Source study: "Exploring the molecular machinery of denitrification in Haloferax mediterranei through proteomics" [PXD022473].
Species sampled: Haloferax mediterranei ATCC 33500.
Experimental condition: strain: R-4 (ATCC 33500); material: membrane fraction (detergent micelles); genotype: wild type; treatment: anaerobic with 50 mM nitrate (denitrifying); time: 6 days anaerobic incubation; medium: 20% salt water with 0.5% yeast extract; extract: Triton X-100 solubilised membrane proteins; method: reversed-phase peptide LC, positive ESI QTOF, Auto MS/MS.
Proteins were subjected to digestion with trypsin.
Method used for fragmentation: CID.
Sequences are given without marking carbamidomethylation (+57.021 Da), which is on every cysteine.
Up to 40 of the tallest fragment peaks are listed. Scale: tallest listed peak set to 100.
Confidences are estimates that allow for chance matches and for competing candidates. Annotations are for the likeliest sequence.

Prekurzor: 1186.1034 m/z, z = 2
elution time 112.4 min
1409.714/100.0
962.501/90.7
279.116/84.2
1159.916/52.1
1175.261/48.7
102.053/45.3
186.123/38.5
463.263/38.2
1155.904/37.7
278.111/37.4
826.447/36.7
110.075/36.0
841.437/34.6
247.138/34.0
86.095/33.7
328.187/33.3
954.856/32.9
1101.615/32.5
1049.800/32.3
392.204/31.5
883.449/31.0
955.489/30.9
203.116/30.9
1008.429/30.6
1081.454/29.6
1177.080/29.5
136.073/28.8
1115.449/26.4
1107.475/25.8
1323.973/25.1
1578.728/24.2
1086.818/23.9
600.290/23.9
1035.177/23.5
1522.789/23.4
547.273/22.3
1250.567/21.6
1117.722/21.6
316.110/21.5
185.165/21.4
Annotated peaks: 955.489 y8, 1409.714 y12, 1522.789 y13, 883.449 y15^2, 279.116 b2, 392.204 b3, 962.501 b8, 1177.080 parent-18^2, 328.187 LVD internal, 86.095 imm. L/I, 102.053 imm. E, 136.073 imm. Y
Proposed peptide: FMLVDDKLPELDNVASYVFR (fairly confident, 90%)
Calculated mass: 2370.1930 Da | Share of listed intensity explained: 39% | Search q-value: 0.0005 | Measured neutral mass: 2370.192 Da | Stretches of unproven order: F1-M2, V4-D5, D6-K7, P9-D12, N13-R20